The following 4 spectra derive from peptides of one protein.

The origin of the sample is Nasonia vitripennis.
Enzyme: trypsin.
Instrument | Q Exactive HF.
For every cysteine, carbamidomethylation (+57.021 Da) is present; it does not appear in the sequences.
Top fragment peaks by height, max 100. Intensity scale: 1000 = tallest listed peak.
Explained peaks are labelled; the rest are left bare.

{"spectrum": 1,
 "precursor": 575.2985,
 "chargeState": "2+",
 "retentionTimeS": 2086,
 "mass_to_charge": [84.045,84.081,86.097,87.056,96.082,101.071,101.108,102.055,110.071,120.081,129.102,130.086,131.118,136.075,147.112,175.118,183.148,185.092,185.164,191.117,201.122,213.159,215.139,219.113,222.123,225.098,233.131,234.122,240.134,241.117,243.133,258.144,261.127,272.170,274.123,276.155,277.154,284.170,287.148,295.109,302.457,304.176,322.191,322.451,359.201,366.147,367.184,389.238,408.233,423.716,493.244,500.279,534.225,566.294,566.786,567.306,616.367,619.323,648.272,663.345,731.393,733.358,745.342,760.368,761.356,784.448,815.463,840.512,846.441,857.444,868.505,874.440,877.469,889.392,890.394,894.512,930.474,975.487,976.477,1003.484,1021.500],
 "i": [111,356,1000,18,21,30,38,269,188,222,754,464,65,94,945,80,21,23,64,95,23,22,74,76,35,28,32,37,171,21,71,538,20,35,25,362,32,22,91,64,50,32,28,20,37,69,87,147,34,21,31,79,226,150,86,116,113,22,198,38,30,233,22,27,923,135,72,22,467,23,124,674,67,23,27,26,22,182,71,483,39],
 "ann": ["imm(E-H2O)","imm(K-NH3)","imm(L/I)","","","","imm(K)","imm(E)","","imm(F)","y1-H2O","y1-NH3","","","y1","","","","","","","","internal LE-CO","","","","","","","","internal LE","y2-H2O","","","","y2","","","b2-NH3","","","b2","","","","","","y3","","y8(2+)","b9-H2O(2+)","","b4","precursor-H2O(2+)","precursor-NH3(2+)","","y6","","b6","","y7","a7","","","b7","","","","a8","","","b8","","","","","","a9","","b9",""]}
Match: FRDDGGLLEK
ID confidence: 99%

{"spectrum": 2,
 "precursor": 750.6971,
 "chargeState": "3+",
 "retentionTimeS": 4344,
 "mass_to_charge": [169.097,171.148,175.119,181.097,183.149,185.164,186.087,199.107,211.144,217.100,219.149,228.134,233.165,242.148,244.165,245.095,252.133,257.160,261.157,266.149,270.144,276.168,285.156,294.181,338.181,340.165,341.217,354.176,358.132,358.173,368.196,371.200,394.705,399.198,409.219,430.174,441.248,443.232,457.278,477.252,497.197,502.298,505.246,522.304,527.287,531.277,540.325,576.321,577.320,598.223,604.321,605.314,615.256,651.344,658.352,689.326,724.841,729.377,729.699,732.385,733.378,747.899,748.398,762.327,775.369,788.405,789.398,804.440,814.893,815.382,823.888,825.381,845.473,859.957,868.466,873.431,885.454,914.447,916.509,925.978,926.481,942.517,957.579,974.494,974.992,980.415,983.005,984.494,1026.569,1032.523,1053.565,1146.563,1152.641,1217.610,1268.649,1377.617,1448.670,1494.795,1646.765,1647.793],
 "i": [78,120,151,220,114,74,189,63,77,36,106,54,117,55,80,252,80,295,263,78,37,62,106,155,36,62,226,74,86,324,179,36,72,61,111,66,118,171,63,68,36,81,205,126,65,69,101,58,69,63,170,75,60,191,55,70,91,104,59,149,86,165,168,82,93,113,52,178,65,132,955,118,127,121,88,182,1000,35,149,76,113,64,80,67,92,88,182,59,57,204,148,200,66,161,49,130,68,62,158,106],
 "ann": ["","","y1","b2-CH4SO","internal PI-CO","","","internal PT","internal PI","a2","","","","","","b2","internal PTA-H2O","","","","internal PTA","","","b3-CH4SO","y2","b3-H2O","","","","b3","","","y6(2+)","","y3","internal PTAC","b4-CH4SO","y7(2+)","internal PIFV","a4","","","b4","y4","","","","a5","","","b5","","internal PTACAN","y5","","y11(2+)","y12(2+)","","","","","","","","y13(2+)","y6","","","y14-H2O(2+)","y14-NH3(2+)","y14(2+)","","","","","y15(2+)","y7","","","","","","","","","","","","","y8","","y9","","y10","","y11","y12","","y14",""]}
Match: M[Oxidation]PIFVPTACANFPHELAYR
ID confidence: 99%
Likely interfering peptide: AGGVNDQINLDVHAITELQNK [z=3] - 186.087 [b3], 261.157 [y2], 285.156 [b4], 399.198 [b5], 502.298 [y4], 732.385 [y6], 845.473 [y7], 916.509 [y8], 1053.565 [y9], 1152.641 [y10], 1494.795 [y13]

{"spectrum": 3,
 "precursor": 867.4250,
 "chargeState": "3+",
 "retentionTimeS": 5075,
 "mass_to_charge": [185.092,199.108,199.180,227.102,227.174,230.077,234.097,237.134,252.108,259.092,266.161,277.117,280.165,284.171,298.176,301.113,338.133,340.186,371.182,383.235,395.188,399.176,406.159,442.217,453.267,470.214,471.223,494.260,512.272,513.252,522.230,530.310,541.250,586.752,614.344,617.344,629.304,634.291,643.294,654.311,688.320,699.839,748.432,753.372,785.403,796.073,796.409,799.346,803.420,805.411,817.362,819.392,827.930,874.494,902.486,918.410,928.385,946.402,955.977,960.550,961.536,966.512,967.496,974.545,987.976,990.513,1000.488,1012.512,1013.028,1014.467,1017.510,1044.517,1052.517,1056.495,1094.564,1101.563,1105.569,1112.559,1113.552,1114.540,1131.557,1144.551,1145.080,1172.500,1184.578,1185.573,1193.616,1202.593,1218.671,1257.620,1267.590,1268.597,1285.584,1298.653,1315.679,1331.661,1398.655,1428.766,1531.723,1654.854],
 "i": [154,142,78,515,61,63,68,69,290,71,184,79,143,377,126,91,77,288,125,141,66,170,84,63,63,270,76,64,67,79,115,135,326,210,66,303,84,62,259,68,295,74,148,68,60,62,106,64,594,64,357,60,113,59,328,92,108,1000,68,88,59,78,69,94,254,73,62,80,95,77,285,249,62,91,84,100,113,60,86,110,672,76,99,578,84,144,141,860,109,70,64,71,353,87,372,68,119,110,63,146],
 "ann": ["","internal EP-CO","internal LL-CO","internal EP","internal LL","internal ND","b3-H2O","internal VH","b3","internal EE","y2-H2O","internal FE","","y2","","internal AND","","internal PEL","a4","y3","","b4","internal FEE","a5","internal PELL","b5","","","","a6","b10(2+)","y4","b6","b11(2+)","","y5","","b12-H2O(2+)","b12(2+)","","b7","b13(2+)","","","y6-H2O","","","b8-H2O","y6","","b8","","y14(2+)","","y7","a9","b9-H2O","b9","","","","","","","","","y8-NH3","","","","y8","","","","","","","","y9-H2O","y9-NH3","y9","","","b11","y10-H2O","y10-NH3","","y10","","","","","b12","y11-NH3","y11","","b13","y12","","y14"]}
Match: GGHFAAFEEPELLANDVWSFVHK
ID confidence: 99%

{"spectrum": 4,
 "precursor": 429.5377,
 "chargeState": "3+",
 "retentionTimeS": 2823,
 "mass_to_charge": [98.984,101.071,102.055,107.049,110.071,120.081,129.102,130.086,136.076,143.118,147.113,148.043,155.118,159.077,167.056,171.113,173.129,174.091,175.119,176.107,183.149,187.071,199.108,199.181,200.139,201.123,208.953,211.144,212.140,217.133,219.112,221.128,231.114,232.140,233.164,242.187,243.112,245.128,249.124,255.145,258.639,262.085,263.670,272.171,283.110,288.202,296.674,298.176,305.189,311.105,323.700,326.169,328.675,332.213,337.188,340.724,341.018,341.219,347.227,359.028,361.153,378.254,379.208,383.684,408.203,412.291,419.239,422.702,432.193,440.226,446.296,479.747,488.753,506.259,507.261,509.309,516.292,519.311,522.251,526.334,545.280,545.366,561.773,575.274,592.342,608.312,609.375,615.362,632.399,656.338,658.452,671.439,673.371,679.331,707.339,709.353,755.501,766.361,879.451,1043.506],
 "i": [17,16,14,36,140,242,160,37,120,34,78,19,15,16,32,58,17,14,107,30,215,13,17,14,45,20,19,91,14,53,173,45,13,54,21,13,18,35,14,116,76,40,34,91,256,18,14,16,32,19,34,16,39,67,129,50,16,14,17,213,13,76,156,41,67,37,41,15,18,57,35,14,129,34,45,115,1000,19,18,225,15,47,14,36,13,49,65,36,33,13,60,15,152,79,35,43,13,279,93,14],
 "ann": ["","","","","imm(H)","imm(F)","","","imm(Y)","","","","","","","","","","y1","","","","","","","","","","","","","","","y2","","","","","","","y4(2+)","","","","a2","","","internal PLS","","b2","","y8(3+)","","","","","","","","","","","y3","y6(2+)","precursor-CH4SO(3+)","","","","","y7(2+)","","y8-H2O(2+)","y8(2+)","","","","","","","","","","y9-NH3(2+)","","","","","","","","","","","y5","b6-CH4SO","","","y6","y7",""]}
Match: M[Oxidation]YPLSYHFGR
ID confidence: 99%
Likely interfering peptide: KLAVNM[Oxidation]VPFPR [z=3] - 242.187 [b2], 272.171 [y2], 412.291 [b4], 419.239 [y3], 516.292 [y4], 526.334 [b5], 615.362 [y5], 673.371 [b6]

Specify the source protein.
Epoxide hydrolase (EH1, B3U0E6).

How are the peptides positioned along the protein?
MYPLSYHFGR (279-288), FRDDGGLLEK (335-344), MPIFVPTACANFPHELAYR (386-404), GGHFAAFEEPELLANDVWSFVHK (425-447).

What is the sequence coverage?
62 of 470 residues; coverage 13%.